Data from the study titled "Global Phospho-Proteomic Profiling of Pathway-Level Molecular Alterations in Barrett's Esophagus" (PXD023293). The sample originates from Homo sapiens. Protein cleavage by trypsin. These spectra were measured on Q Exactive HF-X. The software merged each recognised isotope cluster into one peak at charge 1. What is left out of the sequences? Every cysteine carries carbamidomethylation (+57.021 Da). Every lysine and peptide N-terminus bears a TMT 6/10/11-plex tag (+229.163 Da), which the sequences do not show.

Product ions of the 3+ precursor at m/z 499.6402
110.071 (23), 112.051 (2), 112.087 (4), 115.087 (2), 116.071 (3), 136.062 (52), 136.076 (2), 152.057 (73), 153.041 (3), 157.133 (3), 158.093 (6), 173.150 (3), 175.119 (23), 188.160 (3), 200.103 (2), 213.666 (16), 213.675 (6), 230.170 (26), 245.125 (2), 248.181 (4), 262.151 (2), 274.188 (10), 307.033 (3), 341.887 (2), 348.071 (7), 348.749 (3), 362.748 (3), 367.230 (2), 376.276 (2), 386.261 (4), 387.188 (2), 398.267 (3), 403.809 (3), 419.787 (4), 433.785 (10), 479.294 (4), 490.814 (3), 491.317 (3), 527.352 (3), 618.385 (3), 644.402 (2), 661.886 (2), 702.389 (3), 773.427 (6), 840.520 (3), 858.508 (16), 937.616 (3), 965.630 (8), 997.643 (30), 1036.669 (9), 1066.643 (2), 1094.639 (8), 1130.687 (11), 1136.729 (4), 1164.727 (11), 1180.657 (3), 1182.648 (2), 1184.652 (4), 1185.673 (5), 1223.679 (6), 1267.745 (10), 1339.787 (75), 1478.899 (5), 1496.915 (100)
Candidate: HKAAVAQASR - high, 99%
Modified residues: only the fixed ones | Calculated mass: 1495.8989 Da | Mass error: -0.1 ppm | Intensity explained: 39% | Backbone bonds with an ion: 9 of 9 | From protein: Unconventional myosin-XVIIIa (MYO18A, Q92614) | Protein's organism: Homo sapiens | Measured neutral mass: 1495.899 Da
Assignments: 1496.915 prec, 230.170 whole tag, 110.071 imm H, 175.119 y1, 1164.727 b7, 1130.687 y9, 433.785 b4(2+), 1036.669 b6, 965.630 b5, 773.427 y8, 158.093 y1-NH3, 1136.729 a7, 112.087 imm R-NH3, 702.389 y7, 362.748 b2(2+), 618.385 b8(2+), 398.267 b3(2+), 245.125 y2-NH3, 262.151 y2, 367.230 b1